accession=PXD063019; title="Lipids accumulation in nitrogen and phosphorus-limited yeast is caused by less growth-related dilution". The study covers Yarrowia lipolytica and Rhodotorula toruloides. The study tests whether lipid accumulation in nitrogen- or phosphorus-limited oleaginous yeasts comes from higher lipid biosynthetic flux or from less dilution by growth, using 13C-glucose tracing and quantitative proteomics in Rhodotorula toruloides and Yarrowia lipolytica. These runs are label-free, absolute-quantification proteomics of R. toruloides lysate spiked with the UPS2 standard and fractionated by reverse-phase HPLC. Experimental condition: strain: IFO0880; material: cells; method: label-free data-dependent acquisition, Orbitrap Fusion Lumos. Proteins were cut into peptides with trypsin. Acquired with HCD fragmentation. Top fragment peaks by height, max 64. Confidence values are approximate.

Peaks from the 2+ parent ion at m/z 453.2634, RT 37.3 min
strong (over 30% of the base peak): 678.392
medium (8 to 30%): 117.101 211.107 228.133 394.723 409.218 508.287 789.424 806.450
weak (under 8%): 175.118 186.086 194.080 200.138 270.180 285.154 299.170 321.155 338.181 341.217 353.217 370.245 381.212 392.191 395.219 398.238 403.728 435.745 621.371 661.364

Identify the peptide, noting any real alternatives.
  VQGLVAYR [99%]

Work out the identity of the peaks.
175.118  y1+
186.086  int(QG)
200.138  a2+
211.107  b2-NH3+
228.133  b2+
270.180  int(GLV)
285.154  b3+
299.170  int(QGL)
321.155  y2-NH3+
338.181  y2+
341.217  int(GLVA)
370.245  a4+
381.212  b4-NH3+
392.191  y3-NH3+
395.219  y7-NH3++
398.238  b4+
403.728  y7++
409.218  y3+
508.287  y4+
621.371  y5+
661.364  y6-NH3+
678.392  y6+
789.424  y7-NH3+
806.450  y7+

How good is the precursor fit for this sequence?
Using the theoretical m/z of 453.2638, one obtains an error of -0.9 ppm.

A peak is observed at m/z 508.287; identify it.
The peak at m/z 508.287 is the ion y4+, which here means the last 4 residues (VAYR), charge 1+.

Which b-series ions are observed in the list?
b2, b3 and b4.

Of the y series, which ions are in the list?
y1, y2, y3, y4, y5, y6 and y7.